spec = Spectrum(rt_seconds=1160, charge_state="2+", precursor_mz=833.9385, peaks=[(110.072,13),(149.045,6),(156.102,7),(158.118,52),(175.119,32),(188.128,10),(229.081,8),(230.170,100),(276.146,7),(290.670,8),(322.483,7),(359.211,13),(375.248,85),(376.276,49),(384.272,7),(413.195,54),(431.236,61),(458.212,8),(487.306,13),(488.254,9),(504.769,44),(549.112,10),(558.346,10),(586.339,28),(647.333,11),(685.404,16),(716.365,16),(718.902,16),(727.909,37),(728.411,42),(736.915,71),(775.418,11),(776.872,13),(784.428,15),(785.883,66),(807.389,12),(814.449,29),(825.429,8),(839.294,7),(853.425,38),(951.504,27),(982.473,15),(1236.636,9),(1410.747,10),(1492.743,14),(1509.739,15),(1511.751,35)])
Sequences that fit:
  (tmt)-QK(succ)VEHGVEGAQR	0.85
Modified residues: a TMT 6/10/11-plex tag on the N-terminus and succinylation on K2; Precursor error: -0.8 ppm; Backbone bonds with an ion: 8 of 11; From protein: Junctophilin-2 (Jph2, Q9ET78); Order taken from the database: Q1-K2, V7-E8, A10-Q11
Explained peaks:
175.12: y(1)
431.24: y(4)
716.37: y(7)
853.43: y(8)
982.47: y(9)
586.34: b(2)
685.40: b(3)
814.45: b(4)
951.50: b(5)
504.77: b(6)²⁺
1236.64: b(8)
647.33: b(9)²⁺
1492.74: b(11)
558.35: a(2)
825.43: prec-NH3²⁺
110.07: imm H
230.17: cleaved tag

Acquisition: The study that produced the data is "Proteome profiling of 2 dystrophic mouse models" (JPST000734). Organism of origin: Mus musculus. Recorded for this sample: strain: C57BL/6 background; material: tibialis anterior muscle; health: mixed: healthy and Duchenne muscular dystrophy models; multiplexed genotypes: wild type, mdx, mdx52 (3 mice each); fraction: IEF fraction 63. The protease here was trypsin. Instrument: Q Exactive (fragmentation by HCD).